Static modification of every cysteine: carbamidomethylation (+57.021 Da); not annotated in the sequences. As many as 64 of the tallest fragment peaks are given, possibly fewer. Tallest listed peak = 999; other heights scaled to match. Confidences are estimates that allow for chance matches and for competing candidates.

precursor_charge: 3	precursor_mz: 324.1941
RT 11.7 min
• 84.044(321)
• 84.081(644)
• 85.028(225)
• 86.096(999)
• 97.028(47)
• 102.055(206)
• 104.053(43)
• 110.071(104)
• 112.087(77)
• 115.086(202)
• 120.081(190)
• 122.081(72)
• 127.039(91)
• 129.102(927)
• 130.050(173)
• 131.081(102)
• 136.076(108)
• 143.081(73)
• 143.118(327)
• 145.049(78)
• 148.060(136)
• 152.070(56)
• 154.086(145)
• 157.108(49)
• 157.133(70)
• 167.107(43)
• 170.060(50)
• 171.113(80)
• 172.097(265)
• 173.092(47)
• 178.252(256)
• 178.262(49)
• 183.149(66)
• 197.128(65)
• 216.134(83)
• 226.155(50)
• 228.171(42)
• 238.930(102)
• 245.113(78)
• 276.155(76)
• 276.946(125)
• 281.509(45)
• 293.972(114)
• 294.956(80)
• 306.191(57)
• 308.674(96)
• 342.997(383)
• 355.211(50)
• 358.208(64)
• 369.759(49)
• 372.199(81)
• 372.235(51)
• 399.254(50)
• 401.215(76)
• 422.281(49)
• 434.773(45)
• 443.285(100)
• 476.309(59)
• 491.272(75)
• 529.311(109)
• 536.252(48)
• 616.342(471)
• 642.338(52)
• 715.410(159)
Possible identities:
#1 IAAVSKRPE	confident
Modifications: none; Chemical formula: C42H75N13O13; Calculated monoisotopic mass: 969.5607 Da; Mass error: -0.3 ppm; Explained intensity: 41%; Backbone bonds with an ion: 6 of 8; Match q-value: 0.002; Protein: Trifunctional enzyme subunit alpha, mitochondrial (HADHA, P40939); Residues: 484-492
Fragment matches: 148.060 is y1, 245.113 is y2, 401.215 is y3, 529.311 is y4, 616.342 is y5, 308.674 is y5^2, 715.410 is y6, 358.208 is y6^2, 130.050 is y1-18, 157.133 is a2, 228.171 is a3, 372.235 is int. SKR, 84.044 is Imm-E-18, 84.081 is Imm-K-17, 86.096 is Imm-L/I, 102.055 is Imm-E, 112.087 is Imm-R-17

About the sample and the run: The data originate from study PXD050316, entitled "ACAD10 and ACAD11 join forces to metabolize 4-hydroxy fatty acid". Organism: Homo sapiens. Recorded for this sample: material: cell lysate affinity pull-down; extract: anti-HA pull-down. Proteins were proteolysed with Glu-C. Tandem mass spectra were obtained on Orbitrap Fusion Lumos by means of HCD fragmentation.